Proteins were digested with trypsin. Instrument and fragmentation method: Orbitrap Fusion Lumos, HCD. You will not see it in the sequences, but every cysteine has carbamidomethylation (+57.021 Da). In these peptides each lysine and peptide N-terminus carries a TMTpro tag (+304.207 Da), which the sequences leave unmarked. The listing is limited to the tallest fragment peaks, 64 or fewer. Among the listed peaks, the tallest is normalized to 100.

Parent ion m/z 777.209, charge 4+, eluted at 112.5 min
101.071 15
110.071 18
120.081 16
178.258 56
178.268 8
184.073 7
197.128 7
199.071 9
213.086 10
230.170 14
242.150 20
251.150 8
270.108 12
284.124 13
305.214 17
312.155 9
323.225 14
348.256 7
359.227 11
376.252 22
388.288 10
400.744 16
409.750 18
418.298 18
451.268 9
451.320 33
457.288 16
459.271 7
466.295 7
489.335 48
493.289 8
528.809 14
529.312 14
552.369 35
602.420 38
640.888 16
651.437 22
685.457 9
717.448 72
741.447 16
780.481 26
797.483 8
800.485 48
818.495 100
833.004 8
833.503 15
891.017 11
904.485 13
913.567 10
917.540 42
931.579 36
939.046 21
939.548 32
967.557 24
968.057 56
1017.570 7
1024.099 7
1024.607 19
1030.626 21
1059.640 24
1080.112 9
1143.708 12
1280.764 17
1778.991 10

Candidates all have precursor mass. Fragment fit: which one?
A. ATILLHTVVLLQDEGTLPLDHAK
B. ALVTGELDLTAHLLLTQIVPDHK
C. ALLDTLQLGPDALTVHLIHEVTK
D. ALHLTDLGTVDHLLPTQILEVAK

Chosen: C (ALLDTLQLGPDALTVHLIHEVTK). Matched b and y fragment ions: 2 for A, 3 for B, 22 for C and 5 for D.

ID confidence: 99%
What each peak is: 451.32 is y1 +K; 552.37 is y2 +T; 651.44 is y3 +V; 780.48 is y4 +E; 917.54 is y5 +H; 459.27 is y5^2; 1030.63 is y6 +I; 1143.71 is y7 +L; 1280.76 is y8 +H; 640.89 is y8^2; 797.48 is y11^2 +LTV; 833.00 is y12^2 +A; 939.05 is y14^2 +PD; 967.56 is y15^2 +G; 1024.10 is y16^2 +L; 376.25 is b1 +A; 489.34 is b2 +L; 602.42 is b3 +L; 717.45 is b4 +D; 818.50 is b5 +T; 931.58 is b6 +L; 1059.64 is b7 +Q; 800.49 is b5-18; 913.57 is b6-18; 348.26 is a1; 213.09 is int. PD; 242.15 is int. LQ; 251.15 is int. HL; 270.11 is int. GPD; 284.12 is int. PDA; 451.27 is int. LTVH; 101.07 is imm Q; 110.07 is imm H; 305.21 is tag ion; 833.50 is y12^2 M+1; 939.55 is y14^2 M+1